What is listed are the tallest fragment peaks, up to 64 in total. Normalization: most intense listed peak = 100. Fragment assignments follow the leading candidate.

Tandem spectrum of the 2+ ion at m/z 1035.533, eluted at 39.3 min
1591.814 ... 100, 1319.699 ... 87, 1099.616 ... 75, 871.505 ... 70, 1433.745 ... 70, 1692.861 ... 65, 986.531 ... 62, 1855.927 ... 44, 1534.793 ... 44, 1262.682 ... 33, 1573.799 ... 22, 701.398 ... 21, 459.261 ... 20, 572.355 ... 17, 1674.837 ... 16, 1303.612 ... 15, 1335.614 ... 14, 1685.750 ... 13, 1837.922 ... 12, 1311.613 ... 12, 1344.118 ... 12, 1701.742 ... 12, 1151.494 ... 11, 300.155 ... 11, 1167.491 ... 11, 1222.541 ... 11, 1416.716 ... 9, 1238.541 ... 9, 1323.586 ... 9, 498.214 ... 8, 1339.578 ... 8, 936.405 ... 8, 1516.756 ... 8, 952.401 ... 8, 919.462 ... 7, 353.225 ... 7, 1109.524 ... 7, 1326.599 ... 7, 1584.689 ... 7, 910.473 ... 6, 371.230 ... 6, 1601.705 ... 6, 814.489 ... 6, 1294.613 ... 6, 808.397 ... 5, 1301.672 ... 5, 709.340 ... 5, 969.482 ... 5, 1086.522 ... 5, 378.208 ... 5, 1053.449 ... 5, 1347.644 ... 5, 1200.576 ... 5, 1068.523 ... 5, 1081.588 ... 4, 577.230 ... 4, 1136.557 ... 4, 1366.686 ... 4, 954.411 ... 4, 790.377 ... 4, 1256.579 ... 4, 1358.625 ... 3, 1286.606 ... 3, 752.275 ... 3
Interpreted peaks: [(572.355, "y5"), (701.398, "y6"), (814.489, "y7"), (871.505, "y8"), (986.531, "y9"), (1099.616, "y10"), (1262.682, "y11"), (1319.699, "y12"), (1433.745, "y13"), (1534.793, "y14"), (1591.814, "y15"), (1692.861, "y16"), (1855.927, "y17"), (378.208, "b3"), (1256.579, "b12"), (1416.716, "y13-NH3"), (1573.799, "y15-H2O"), (1837.922, "y17-H2O"), (919.462, "y17-H2O^2"), (790.377, "b8-H2O"), (300.155, "int(GLE)")]
Top hit: TIYTGTNGYLDGLEIGQVR
Chance of being right: 0.99
PTMs: none; Molecular formula: C91H144N24O31; Calculated mass: 2069.0429 Da; Intensity explained: 70%; Observed mass: 2069.051 Da; Order not shown by the fragments: T1-I2, I15-R19

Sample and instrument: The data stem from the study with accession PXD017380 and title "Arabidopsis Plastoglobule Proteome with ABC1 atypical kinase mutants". The sample was prepared from Arabidopsis thaliana. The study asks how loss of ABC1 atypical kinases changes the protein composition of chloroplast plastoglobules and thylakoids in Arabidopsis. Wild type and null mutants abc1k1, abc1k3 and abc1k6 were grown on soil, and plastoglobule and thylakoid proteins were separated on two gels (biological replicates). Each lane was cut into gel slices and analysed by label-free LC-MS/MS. Sample details: strain: Col-0; time: 2.5 weeks growth; medium: soil, 16 hour photoperiod. Digestion of the proteins employed trypsin. Analysis was carried out on Q Exactive.